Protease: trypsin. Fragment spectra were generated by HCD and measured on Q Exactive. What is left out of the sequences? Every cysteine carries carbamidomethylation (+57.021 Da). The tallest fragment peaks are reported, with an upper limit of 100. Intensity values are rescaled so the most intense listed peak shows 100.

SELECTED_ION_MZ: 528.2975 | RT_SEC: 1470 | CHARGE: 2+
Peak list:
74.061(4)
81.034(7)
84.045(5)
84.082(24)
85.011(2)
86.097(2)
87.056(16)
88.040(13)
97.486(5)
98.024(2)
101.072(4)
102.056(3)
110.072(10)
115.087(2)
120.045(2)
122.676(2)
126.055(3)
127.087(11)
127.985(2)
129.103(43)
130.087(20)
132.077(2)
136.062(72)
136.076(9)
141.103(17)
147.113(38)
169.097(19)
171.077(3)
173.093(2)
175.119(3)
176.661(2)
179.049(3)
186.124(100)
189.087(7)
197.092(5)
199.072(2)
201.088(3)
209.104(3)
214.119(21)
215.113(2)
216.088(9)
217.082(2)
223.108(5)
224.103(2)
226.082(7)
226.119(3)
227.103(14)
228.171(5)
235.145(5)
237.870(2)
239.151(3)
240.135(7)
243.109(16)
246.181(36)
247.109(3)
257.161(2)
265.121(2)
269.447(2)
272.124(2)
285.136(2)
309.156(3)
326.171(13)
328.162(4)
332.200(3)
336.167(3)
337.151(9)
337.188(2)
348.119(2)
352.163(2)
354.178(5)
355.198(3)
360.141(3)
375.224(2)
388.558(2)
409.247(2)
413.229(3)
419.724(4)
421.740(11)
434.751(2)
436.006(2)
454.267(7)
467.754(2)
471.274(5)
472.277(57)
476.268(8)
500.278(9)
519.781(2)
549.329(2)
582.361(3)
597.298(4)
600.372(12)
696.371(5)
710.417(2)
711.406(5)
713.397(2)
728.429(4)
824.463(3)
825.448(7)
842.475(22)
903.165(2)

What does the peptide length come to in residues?
Its length is 9 residues.

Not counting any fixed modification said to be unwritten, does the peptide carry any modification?
No reportable modification.

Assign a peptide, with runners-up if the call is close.
NVNQKPEVK [99%]

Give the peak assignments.
147.11 is y1; 246.18 is y2; 375.22 is y3; 472.28 is y4; 600.37 is y5; 728.43 is y6; 842.48 is y7; 421.74 is y7^2+; 471.27 is y8^2+; 214.12 is b2; 328.16 is b3; 129.10 is y1-H2O; 130.09 is y1-NH3; 228.17 is y2-H2O; 454.27 is y4-H2O; 582.36 is y5-H2O; 710.42 is y6-H2O; 711.41 is y6-NH3; 824.46 is y7-H2O; 825.45 is y7-NH3; 413.23 is y7-NH3^2+; 197.09 is b2-NH3; 87.06 is a1; 186.12 is a2; 519.78 is precursor-NH3^2+; 215.11 is internal NQ-CO; 227.10 is internal PE; 243.11 is internal NQ; 257.16 is internal QK; 326.17 is internal PEV; 337.19 is internal KPE-H2O; 355.20 is internal KPE; 84.05 is immonium E-H2O; 84.08 is immonium K-NH3; 101.07 is immonium Q; 102.06 is immonium E

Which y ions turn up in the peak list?
y1, y2, y3, y4, y5, y6, y7 and y8.

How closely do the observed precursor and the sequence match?
theoretical_mz=528.2958; error=+3.2 ppm.

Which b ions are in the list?
b2 and b3.